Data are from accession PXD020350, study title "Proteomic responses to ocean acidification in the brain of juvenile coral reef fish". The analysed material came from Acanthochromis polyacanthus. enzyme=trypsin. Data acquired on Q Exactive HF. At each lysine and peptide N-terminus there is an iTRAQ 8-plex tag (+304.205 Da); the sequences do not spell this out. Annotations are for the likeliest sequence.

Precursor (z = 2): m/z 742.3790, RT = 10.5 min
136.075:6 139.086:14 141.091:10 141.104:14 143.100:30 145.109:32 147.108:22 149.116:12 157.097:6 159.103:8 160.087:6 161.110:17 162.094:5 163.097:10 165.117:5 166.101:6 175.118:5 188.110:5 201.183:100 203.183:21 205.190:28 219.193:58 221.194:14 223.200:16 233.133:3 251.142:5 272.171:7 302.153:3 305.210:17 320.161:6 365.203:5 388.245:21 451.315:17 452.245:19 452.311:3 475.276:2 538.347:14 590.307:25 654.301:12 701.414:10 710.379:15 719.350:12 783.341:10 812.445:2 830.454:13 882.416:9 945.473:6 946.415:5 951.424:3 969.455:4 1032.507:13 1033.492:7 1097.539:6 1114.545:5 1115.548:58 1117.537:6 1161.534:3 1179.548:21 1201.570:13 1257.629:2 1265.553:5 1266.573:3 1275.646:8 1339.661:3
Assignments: 451.315 (y1) | 538.347 (y2) | 701.414 (y3) | 830.454 (y4) | 945.473 (y5) | 1032.507 (y6) | 452.245 (b1) | 654.301 (b3) | 783.341 (b4) | 946.415 (b5) | 812.445 (y4-18) | 475.276 (b2-64) | 590.307 (b3-64) | 719.350 (b4-64) | 710.379 (p-64^2+) | 136.075 (imm. Y) | 305.210 (tag ion)
Ranking:
- M[Oxidation]SDEYSK (confidence 99%)
Modifications: oxidation on M1 | Calculated mass: 1482.7486 Da | Error: -3.4 ppm | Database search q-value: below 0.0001 | Protein: Synaptic vesicle glycoprotein 2A (A0A3Q1GMT9) | Position in protein: 37-43 | Species: Acanthochromis polyacanthus | Precursor neutral mass: 1482.743 Da | Residues the ladder does not order: none